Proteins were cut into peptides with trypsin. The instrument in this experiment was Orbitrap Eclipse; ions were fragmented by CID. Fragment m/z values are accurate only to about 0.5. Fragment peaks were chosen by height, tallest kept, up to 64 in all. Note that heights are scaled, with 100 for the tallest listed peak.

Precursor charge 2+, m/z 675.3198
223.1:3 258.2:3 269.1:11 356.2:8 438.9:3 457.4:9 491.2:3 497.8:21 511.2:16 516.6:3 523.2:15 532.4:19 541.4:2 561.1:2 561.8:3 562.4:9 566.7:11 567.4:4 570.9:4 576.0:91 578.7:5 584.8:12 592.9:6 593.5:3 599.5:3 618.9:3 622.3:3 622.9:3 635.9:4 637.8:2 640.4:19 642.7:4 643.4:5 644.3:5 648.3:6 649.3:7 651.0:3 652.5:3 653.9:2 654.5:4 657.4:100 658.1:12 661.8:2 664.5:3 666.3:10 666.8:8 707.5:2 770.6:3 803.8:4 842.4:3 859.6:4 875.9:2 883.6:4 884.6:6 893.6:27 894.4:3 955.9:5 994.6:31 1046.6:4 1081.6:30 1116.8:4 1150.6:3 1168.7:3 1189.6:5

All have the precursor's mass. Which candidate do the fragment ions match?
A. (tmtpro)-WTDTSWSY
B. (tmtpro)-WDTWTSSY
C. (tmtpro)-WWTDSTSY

Answer: B
Number of matched b and y ions: 7 for A, 11 for B and 7 for C.

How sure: high
Peak labels: y2 269.1; y3 356.2; y4 457.4; y5 643.4; precursor-H2O²⁺ 666.3; b3 707.5; y7 859.6; b4 893.6; b4 M+1 894.4; b5 994.6; b6 1081.6; b7-H2O 1150.6; b7 1168.7